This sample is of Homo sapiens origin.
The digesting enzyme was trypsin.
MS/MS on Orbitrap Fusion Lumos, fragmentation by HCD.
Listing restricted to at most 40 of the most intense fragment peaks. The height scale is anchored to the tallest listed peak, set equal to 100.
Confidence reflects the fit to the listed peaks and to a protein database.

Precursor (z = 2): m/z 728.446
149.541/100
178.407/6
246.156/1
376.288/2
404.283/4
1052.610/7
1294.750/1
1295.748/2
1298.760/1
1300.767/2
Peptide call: (tmtpro)-VPLIGSLPEAR
Match probability: 0.60
Measured neutral mass: 1454.877 Da
Fragment assignments:
149.541/100 [?]
178.407/6 [?]
246.156/1 [y_2]
376.288/2 [a_1]
404.283/4 [b_1]
1052.610/7 [y_10]
1294.750/1 [?]
1295.748/2 [?]
1298.760/1 [?]
1300.767/2 [?]